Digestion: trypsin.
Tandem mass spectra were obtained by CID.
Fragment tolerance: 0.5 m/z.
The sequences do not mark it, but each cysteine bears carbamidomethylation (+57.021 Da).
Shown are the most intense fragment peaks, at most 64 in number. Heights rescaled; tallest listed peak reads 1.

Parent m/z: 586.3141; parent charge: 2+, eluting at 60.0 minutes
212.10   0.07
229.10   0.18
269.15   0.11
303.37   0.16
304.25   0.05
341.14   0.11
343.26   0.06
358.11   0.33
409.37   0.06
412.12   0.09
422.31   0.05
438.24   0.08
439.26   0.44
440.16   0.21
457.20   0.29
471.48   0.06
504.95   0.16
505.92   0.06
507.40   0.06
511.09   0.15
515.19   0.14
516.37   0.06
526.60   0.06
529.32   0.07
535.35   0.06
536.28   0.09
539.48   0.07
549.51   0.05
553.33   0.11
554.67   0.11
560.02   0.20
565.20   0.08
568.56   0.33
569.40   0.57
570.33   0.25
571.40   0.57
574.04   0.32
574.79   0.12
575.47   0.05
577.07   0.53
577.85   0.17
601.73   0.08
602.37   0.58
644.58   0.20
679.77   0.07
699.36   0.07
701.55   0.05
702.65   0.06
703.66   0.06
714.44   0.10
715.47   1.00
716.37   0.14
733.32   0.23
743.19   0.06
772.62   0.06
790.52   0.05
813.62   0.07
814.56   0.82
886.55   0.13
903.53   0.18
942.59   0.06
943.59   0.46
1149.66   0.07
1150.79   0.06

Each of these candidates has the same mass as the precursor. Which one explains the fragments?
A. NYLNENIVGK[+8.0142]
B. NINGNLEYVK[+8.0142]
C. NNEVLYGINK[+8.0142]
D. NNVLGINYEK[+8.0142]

(C)

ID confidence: confident
Peak annotations:
mz,ion
212.10,b2-NH3+
229.10,b2+
269.15,y2+
341.14,b3-NH3+
358.11,b3+
422.31,y4-NH3+
439.26,y4+
457.20,b4+
529.32,y9++
553.33,b5-NH3+
570.33,b5+
577.07,parent-H2O++
602.37,y5+
715.47,y6+
733.32,b6+
790.52,b7+
814.56,y7+
886.55,b8-NH3+
903.53,b8+
943.59,y8+